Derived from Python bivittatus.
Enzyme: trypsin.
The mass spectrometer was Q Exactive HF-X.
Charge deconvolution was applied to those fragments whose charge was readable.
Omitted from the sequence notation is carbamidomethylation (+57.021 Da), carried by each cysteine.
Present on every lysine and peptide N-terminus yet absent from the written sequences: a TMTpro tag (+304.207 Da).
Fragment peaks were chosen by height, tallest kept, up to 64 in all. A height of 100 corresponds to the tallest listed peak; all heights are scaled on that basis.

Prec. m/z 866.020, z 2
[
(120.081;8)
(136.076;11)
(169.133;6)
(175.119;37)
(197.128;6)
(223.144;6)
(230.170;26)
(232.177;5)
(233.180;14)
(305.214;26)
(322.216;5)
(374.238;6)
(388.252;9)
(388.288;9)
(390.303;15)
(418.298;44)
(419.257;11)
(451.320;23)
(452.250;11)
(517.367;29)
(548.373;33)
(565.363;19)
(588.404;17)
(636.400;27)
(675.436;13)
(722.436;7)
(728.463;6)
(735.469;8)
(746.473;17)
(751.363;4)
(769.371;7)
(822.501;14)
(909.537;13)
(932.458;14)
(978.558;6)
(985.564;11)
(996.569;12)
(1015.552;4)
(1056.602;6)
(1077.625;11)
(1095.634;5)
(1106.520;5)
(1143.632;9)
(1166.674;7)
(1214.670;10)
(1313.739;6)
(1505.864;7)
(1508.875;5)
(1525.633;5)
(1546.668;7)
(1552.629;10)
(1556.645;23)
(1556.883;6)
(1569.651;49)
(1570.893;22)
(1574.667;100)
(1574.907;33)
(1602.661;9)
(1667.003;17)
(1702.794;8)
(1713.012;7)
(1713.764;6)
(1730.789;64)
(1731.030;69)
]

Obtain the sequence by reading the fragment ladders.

At charge 2+, a precursor m/z of 866.020 gives a neutral mass of 1730.025 Da.

y ions, from the C-terminus, starting at water plus a proton (19.018):
y1 451.320: +432.302 = K(+304.21)
y2 565.363: +114.043 = N
y3 636.400: +71.037 = A
y4 735.469: +99.069 = V
y5 822.501: +87.032 = S
y6 985.564: +163.063 = Y
y7 1056.602: +71.038 = A
y8 1143.632: +87.030 = S
y9 1214.670: +71.038 = A
y10 1313.739: +99.069 = V
Delta (MH+ - last y): 417.29 = L/I with the terminal +304.21

Series: b; read from: N-terminus; start: a proton (1.007):
b1 418.298: +417.291 = L/I with the terminal +304.21
b2 517.367: +99.069 = V
b3 588.404: +71.037 = A
b4 675.436: +87.032 = S
b5 746.473: +71.037 = A
b6 909.537: +163.064 = Y
b7 996.569: +87.032 = S
b8 1095.634: +99.065 = V
b9 1166.674: +71.040 = A
Interval from the last b ion to the full peptide (MH+ less H2O): 546.35 = possibly K(+304.21) + N

Calculated mass 1730.022 Da; matched peptide LVASAYSVANK. Caveat: nothing in these steps tells L from I.

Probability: 99%
Peak assignments: prec = 1731.03, b1 = 418.30, b2 = 517.37, y3 = 636.40, intact tag = 305.21, y1 = 451.32, y2 = 565.36, b3 = 588.40, b5 = 746.47, a1 = 390.30, y5 = 822.50, b4 = 675.44, b6 = 909.54, b7 = 996.57, b8-H2O = 1077.63, y6 = 985.56, Y immonium = 136.08, y9 = 1214.67, y8 = 1143.63, y4 = 735.47, b9 = 1166.67, b5-H2O = 728.46, b7-H2O = 978.56, y10 = 1313.74, y7 = 1056.60, b8 = 1095.63